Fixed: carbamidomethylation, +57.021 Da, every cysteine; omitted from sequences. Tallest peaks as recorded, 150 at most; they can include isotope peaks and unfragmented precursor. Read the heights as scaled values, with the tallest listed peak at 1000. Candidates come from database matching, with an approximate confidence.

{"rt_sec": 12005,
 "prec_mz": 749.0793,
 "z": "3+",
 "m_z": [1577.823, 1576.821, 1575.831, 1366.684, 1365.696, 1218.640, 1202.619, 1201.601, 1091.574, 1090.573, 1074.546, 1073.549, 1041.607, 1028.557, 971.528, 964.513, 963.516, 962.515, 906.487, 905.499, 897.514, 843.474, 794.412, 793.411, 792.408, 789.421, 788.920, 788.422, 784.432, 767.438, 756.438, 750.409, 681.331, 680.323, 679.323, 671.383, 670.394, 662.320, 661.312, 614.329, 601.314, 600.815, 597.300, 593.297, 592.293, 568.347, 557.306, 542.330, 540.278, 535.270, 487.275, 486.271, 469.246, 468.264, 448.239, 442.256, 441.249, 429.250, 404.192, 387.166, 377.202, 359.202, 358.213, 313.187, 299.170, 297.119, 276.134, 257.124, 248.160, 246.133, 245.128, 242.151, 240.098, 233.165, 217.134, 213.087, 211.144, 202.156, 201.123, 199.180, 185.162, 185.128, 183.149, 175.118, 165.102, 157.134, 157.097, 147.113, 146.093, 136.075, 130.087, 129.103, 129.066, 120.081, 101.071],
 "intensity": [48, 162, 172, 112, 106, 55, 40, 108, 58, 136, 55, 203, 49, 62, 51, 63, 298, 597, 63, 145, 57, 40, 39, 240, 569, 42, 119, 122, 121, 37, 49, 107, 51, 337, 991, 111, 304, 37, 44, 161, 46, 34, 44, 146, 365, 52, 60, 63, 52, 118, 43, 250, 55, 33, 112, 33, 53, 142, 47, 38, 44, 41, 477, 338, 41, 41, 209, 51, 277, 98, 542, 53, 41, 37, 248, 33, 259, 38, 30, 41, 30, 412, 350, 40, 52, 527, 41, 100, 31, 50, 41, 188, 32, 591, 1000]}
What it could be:
* ALQPFLPIFQQGLISGSAETK (confidence 99%)
Explained intensity: 87%
Stretches of unproven order: A1-L2, P4-F5
Interpreted peaks:
* 101.071 = imm Q
* 120.081 = imm F
* 129.103 = y1-H2O
* 130.087 = y1-NH3
* 147.113 = y1
* 157.134 = a2
* 183.149 = int LP-CO
* 185.128 = b2
* 201.123 = int IS
* 211.144 = int LP
* 217.134 = int PF-CO
* 242.151 = int LQ
* 245.128 = int PF
* 246.133 = int PF M+1
* 248.160 = y2
* 257.124 = int QQ
* 276.134 = int FQ
* 299.170 = int QGL
* 313.187 = b3
* 358.213 = int PFL
* 377.202 = y3
* 404.192 = int FQQ
* 448.239 = y4
* 486.271 = int LQPF
* 487.275 = int LQPF M+1
* 535.270 = y5
* 540.278 = b5-NH3
* 557.306 = b5
* 568.347 = int PFLPI
* 592.293 = y6
* 593.297 = y6 M+1
* 600.815 = y12-H2O++
* 601.314 = y12-H2O++ M+1
* 614.329 = int PIFQQ
* 661.312 = y7-H2O
* 662.320 = y7-H2O M+1
* 670.394 = b6
* 679.323 = y7
* 680.323 = y7 M+1
* 681.331 = y7 M+2
* 767.438 = b7
* 788.422 = y15++
* 788.920 = y15++ M+1
* 789.421 = y15++ M+2
* 792.408 = y8
* 793.411 = y8 M+1
* 794.412 = y8 M+2
* 905.499 = y9
* 962.515 = y10
* 963.516 = y10 M+1
* 964.513 = y10 M+2
* 1073.549 = y11-NH3
* 1074.546 = y11-NH3 M+1
* 1090.573 = y11
* 1091.574 = y11 M+1
* 1201.601 = y12-NH3
* 1218.640 = y12
* 1365.696 = y13
* 1575.831 = y15
* 1576.821 = y15 M+1
* 1577.823 = y15 M+2

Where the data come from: Protein cleavage by trypsin. Tandem mass spectra were obtained on Q Exactive.